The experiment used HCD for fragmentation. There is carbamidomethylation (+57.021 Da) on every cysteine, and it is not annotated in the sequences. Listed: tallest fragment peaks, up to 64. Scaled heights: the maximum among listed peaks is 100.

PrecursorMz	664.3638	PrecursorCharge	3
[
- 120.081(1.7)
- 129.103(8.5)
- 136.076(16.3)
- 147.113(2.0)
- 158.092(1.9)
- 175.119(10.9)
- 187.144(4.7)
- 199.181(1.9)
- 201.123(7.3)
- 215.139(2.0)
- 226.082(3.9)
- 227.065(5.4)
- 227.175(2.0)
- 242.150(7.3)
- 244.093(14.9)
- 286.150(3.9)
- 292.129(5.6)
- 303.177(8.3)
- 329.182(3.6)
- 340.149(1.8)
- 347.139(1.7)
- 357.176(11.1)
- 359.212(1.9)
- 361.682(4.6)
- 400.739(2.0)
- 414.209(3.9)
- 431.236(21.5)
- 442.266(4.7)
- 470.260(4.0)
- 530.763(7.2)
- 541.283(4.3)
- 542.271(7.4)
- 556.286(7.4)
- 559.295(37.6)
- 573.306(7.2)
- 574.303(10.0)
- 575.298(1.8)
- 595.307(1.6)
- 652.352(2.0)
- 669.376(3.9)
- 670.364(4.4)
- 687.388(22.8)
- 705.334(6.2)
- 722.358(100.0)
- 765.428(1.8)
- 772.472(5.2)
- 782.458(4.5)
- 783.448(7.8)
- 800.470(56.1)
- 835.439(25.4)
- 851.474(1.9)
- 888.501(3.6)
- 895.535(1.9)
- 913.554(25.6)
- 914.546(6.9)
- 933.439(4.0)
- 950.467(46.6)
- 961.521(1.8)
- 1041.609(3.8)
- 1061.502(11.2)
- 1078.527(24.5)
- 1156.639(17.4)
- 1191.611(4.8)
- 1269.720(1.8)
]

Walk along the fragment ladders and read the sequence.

For precursor m/z 664.3638 and charge 3+: neutral mass 1990.070 Da.

Take water plus a proton (19.018) as the start and read the y series from the C-terminus:
y1 175.119: +156.101 = R
y2 303.177: +128.058 = Q
y3 431.236: +128.059 = Q
y4 559.295: +128.059 = Q
y5 722.358: +163.063 = Y
y6 835.439: +113.081 = L/I
y7 950.467: +115.028 = D
y8 1078.527: +128.060 = Q
y9 1191.611: +113.084 = L/I
Taking the last y ion from MH+ leaves 799.47 = a gap, not read here

Reading from the N-terminal end, the b series starts at a proton (1.007):
b? 359.212: +358.205 = a gap, not read here
b? 574.303: +215.091 = perhaps N + T, or Q + S (order unknown)
b? 687.388: +113.085 = L/I
b? 800.470: +113.082 = L/I
b? 913.554: +113.084 = L/I
b? 1041.609: +128.055 = Q
b? 1156.639: +115.030 = D
b? 1269.720: +113.081 = L/I

Sequence with mass gaps: [358.205 Da][215.091 Da]LLLQDLYQQQR. L is written for L/I.

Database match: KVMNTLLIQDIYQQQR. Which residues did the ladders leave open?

358.205 Da is KVM, whose residues add up to 358.204.
215.091 Da is NT, whose residues add up to 215.091.
The peptide's calculated mass is 1990.067 Da.

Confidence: 99%
Assignments: y(1) (175.12); y(2) (303.18); y(3) (431.24); y(4) (559.30); y(5) (722.36); y(5) 2+ (361.68); y(6) (835.44); y(7) (950.47); y(8) (1078.53); y(9) (1191.61); b(3) (359.21); b(5) (574.30); b(6) (687.39); b(7) (800.47); b(7) 2+ (400.74); b(8) (913.55); b(9) (1041.61); b(10) (1156.64); b(11) (1269.72); y(1)-NH3 (158.09); y(2)-NH3 (286.15); y(3)-NH3 (414.21); y(4)-H2O (541.28); y(4)-NH3 (542.27); y(5)-NH3 (705.33); y(7)-NH3 (933.44); y(8)-NH3 (1061.50); y(8)-H2O 2+ (530.76); b(5)-H2O (556.29); b(6)-H2O (669.38); b(6)-NH3 (670.36); b(7)-H2O (782.46); b(7)-NH3 (783.45); b(8)-H2O (895.54); a(7) (772.47); int(TL-CO) (187.14); int(LL-CO) (199.18); int(TL) (215.14); int(LL) (227.18); int(IQ) (242.15); int(QD) (244.09); int(YQ) (292.13); int(NTL) (329.18); int(MNT) (347.14); int(IQD) (357.18); int(NTLL) (442.27); int(LIQD) (470.26); Imm-Y (136.08)